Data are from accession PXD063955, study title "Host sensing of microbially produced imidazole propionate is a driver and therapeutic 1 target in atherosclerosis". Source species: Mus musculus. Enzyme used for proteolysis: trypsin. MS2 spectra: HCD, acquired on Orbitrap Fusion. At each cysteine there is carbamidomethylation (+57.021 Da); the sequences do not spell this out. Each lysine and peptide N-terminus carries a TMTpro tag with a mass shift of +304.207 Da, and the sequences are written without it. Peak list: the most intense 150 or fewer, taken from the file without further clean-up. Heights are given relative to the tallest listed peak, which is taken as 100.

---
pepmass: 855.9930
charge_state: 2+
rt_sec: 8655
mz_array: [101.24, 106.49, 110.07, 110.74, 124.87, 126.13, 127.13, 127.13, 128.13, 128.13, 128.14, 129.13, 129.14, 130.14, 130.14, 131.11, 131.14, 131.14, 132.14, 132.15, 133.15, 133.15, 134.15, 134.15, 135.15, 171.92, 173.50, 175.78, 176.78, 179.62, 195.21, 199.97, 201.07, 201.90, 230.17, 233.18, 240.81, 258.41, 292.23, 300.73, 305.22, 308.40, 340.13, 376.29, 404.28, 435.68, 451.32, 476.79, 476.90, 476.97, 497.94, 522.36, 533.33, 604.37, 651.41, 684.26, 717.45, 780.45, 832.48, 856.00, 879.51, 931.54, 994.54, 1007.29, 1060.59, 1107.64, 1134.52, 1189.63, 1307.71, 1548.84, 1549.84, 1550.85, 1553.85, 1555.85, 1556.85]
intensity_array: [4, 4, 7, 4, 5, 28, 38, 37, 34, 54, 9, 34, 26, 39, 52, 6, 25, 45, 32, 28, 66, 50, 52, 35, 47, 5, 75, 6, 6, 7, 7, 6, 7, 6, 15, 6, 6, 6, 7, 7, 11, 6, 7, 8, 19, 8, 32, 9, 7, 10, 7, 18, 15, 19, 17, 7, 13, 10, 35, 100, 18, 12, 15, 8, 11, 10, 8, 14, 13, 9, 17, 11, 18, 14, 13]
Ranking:
  VEAIDVEEAK [0.99]
Modified residues: only the fixed ones; Monoisotopic mass: 1709.9697 Da; Mass error: +1.0 ppm; Matched intensity: 76%; Backbone bonds with an ion: 9 of 9; Protein: DNA replication licensing factor MCM4 (Mcm4, P49717); Observed mass: 1709.971 Da; Order not fixed by the main ion series: none
What each peak is:
856.00,parent++
133.15,tag reporter
128.13,tag reporter
134.15,tag reporter
130.14,tag reporter
133.15,tag reporter
135.15,tag reporter
131.14,tag reporter
130.14,tag reporter
127.13,tag reporter
127.13,tag reporter
134.15,tag reporter
832.48,b5
129.13,tag reporter
128.13,tag reporter
451.32,y1
132.14,tag reporter
126.13,tag reporter
132.15,tag reporter
129.14,tag reporter
131.14,tag reporter
404.28,b1
604.37,b3
879.51,y5
522.36,y2
651.41,y3
533.33,b2
994.54,y6
1189.63,b8
717.45,b4
1307.71,y9
931.54,b6
1060.59,b7
305.22,whole tag
780.45,y4
1107.64,y7
128.14,tag reporter
376.29,a1